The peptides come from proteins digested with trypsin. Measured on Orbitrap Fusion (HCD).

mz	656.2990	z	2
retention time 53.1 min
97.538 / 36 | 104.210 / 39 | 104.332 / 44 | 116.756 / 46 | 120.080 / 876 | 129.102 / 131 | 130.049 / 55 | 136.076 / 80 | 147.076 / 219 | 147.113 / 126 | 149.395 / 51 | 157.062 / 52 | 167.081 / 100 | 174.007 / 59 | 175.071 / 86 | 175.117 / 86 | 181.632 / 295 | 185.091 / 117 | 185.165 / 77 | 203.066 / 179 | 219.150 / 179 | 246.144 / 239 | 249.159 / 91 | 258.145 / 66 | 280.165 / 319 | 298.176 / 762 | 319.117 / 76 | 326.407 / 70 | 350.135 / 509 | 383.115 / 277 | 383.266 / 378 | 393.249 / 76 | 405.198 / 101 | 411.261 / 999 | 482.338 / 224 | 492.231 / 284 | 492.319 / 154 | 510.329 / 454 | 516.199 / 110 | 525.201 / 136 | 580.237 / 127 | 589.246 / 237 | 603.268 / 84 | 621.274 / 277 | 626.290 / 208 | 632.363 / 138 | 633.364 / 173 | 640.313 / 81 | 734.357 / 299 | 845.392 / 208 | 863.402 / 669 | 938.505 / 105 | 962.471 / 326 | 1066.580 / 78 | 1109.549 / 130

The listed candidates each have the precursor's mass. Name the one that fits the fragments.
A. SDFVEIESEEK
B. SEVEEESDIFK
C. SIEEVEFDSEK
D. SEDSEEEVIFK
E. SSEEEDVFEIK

SDFVEIESEEK, listed as A. A count of matched b and y ions gives 9 for A, 1 for B, 1 for C, 1 for D and 2 for E.

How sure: 99%
What each peak is: y1 at 147.113, y3 at 405.198, y4 at 492.231, y5 at 621.274, y6 at 734.357, y7 at 863.402, y8 at 962.471, b2 at 203.066, b3 at 350.135, y1-H2O at 129.102, y2-H2O at 258.145, y5-H2O at 603.268, y7-H2O at 845.392, a2 at 175.071, imm. F at 120.080